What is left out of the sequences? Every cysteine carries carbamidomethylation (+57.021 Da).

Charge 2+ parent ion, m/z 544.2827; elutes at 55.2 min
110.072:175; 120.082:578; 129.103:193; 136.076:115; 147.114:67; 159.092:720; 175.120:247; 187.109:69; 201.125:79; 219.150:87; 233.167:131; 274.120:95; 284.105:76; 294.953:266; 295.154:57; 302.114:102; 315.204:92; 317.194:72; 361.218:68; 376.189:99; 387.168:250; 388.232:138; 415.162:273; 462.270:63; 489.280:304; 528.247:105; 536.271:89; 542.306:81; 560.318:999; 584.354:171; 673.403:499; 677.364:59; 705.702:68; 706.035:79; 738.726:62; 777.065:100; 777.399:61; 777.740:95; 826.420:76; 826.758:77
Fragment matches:
  175.120 y1 +R
  317.194 y3 +AA
  388.232 y4 +A
  489.280 y5 +T
  560.318 y6 +A
  673.403 y7 +L
  415.162 b3 +(+42.01)-ADW
  528.247 b4 +L
  542.306 y6-H2O
  387.168 a3
  274.120 internal-DW-CO
  302.114 internal-DW
  159.092 immonium W
Rank 1: (+42.01)-ADWLATAAAR
Reliability: 99%
Next best: none in contention
PTMs: acetylation on the N-terminus
Formula: C48H74N14O15
Calculated mass: 1086.5458 Da
Bonds covered: 6 of 9
Residues the ladder does not order: A1-W3

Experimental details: organism=Homo sapiens. MS/MS fragmentation: HCD.